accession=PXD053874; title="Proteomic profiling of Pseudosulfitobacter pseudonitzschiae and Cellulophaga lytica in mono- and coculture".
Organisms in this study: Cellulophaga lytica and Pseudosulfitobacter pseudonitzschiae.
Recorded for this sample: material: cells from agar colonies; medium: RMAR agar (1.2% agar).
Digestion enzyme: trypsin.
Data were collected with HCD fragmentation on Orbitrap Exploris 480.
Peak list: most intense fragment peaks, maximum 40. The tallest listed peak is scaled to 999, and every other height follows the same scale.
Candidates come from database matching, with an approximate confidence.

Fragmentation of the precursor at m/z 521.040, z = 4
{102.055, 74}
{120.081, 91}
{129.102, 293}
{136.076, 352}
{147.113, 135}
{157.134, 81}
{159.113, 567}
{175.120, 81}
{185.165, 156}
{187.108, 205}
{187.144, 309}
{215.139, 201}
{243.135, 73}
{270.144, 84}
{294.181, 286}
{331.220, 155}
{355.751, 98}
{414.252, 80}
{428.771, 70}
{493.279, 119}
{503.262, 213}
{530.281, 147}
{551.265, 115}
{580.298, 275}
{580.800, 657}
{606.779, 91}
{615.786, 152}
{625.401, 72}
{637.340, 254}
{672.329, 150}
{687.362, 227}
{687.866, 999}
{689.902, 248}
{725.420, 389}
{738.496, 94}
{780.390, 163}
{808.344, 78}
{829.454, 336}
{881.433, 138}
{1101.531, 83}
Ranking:
  KGKPITILEGYTGADKDFK 90%
PTMs: none; Share of listed intensity explained: 26%; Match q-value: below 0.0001; Organism: Cellulophaga lytica; Measured neutral mass: 2080.131 Da; Residues whose order the peaks leave open: K1-T6, G10-Y11, G13-D17
Matched peaks: 136.076 Imm-Y | 129.102 y1-H2O | 294.181 y2 | 780.390 y7 | 615.786 y11++ | 672.329 y12++ | 881.433 y8 | 147.113 y1 | 551.265 y10++ | 120.081 Imm-F | 606.779 y11-H2O++ | 1101.531 y10 | 102.055 Imm-E | 625.401 b6